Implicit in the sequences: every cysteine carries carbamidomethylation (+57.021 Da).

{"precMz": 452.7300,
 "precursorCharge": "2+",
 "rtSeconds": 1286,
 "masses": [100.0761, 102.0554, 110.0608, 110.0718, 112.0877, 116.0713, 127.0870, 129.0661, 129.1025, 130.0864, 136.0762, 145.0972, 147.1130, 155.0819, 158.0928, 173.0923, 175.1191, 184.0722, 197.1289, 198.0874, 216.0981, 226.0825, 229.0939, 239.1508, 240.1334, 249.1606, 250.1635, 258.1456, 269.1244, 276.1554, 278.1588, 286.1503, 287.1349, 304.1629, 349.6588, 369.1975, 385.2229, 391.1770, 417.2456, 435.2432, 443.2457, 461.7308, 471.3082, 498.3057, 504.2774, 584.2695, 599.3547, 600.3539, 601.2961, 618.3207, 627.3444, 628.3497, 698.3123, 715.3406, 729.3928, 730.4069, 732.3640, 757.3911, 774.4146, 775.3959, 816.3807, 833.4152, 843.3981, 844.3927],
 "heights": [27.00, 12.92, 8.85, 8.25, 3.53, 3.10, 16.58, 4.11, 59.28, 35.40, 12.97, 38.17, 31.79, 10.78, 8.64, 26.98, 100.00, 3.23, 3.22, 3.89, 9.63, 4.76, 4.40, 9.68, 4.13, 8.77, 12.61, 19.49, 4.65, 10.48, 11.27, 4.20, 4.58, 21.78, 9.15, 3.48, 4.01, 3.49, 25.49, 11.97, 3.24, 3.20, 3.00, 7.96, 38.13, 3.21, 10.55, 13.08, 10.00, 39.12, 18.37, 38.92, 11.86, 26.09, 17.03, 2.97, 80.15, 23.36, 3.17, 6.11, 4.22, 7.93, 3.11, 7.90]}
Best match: ATNNSLER
Assignment confidence: near certain, 99%
Other possibilities: none close
PTMs: none; Monoisotopic mass: 903.4410 Da; Precursor error: +4.9 ppm; Intensity explained: 49%; Bonds covered: 7 of 7; Measured neutral mass: 903.445 Da
Annotated peaks:
102.0554 immonium E
112.0877 immonium R-NH3
145.0972 a2
155.0819 b2-H2O
158.0928 y1-NH3
173.0923 b2
175.1191 y1
198.0874 TN-H2O internal
216.0981 TN internal
229.0939 NN internal
269.1244 b3-H2O
286.1503 y2-H2O
287.1349 b3
304.1629 y2
417.2456 y3
504.2774 y4
584.2695 b6-NH3
601.2961 b6
618.3207 y5
715.3406 y6-NH3
732.3640 y6
816.3807 y7-NH3
833.4152 y7

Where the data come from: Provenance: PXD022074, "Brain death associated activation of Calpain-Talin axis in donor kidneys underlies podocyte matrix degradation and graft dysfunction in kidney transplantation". Organism of origin: Homo sapiens. Conditions of this sample: run type: fraction series; material: kidney cortex biopsy, pooled; fraction: gel slice 07. Digestion protease: trypsin. Acquisition instrument: Q Exactive HF.